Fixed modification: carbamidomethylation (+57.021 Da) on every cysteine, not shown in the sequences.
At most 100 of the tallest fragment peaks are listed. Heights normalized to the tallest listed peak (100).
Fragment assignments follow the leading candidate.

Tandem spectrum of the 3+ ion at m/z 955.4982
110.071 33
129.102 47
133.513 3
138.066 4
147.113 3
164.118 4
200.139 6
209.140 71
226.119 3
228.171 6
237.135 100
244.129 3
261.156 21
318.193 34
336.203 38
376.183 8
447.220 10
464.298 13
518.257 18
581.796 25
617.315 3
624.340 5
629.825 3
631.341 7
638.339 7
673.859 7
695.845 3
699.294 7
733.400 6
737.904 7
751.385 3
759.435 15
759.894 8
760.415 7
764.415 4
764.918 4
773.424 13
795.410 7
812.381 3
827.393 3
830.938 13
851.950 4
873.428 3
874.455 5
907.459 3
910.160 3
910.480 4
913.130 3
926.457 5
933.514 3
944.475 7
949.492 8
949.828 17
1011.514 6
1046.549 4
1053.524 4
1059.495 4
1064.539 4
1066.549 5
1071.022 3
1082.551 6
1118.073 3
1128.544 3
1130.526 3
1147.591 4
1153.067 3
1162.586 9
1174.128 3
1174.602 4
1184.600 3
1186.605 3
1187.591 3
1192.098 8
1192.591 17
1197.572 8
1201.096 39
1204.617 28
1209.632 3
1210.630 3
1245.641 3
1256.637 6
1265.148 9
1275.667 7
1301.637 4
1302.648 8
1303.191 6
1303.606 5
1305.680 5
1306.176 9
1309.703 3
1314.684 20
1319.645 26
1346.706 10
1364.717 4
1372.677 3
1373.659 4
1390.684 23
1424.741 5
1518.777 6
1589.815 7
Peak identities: 244.129 = y_3 +GPA; 1162.586 = y_10; 581.796 = y_10^2; 1275.667 = y_11 +L; 638.339 = y_11^2; 1390.684 = y_12 +D; 695.845 = y_12^2; 1518.777 = y_13 +K; 759.894 = y_13^2; 1346.706 = b_11; 673.859 = b_11^2; 737.904 = b_12^2 +K; 1589.815 = b_13 +D; 795.410 = b_13^2; 851.950 = b_14^2 +L; 226.119 = y_3-18; 629.825 = y_11-17^2; 1372.677 = y_12-18; 1373.659 = y_12-17; 751.385 = y_13-17^2; 1302.648 = b_21-17^2; 949.492 = parent-18^3; 949.828 = parent-17^3; 110.071 = immonium H
Call: THYKAQKTM(ox)IQKDLDKEFDRKGPA - uncertain
Measured neutral mass: 2863.473 Da

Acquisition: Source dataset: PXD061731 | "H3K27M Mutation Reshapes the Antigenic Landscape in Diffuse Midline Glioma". Biological source: Homo sapiens. The study asks how the H3K27M histone mutation shapes HLA class I peptide presentation in paediatric diffuse midline glioma. Patient-derived H3K27M-mutant cell lines and isogenic lines with the mutant allele knocked out were profiled by immunopeptidomics, basal and after IFN-gamma stimulation. This subset holds the untreated BT245 parental and knockout samples, each as two acetonitrile fraction pools. The sample: strain: BT245; material: cells; genotype: H3K27M knockout (mutant H3F3A allele disrupted); health: diffuse midline glioma, H3K27-altered; treatment: untreated; medium: tumour stem medium; extract: HLA class I immunoprecipitation (W6/32). The samples were not digested with a protease. Recorded with HCD fragmentation (instrument: Orbitrap Exploris 480).